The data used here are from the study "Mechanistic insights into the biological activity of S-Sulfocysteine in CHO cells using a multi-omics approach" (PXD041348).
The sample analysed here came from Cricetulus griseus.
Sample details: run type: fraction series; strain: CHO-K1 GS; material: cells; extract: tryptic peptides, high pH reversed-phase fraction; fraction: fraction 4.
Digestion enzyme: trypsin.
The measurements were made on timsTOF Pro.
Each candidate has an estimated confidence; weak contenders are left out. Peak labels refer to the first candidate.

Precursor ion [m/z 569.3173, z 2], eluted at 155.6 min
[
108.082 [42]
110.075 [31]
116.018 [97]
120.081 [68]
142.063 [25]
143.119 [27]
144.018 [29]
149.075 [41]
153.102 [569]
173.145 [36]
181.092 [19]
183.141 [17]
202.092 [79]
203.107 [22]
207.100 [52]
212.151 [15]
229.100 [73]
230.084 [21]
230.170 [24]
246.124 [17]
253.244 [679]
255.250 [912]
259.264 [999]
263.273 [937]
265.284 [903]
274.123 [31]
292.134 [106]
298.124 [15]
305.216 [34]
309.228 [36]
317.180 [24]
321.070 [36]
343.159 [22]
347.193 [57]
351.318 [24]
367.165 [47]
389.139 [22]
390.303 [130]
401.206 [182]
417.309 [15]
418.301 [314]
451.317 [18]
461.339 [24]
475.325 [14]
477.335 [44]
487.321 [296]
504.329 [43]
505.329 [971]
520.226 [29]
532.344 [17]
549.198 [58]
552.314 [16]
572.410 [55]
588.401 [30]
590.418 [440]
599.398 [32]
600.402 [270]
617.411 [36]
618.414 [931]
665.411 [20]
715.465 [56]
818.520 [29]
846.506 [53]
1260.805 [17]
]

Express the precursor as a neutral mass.
Neutral mass: 1136.620 Da; formula: (m/z − 1.00728) × 2.

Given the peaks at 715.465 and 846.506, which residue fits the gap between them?
A gap of 131.041 fits methionine (M), residue mass 131.040.

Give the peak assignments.
y2 +C[Carbamidomethyl]L (292.13), y4 +PM (520.23), b1 +[TMTpro]-I (418.30), b2 +S (505.33), b3 +I (618.41), b4 +P (715.47), b5 +M (846.51), y2-H2O (274.12), b2-H2O (487.32), b3-H2O (600.40), a1 (390.30), a2 (477.34), a3 (590.42), whole tag (305.22)

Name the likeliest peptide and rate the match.
[TMTpro]-ISIPMC[Carbamidomethyl]L, probability 0.95

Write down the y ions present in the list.
y2 and y4.

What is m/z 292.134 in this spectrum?
The annotation at m/z 292.134 is y2, which stands for the last 2 residues (CL), charge 1+.

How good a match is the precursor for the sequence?
The calculated m/z is 569.3202, so the error is -5.1 ppm.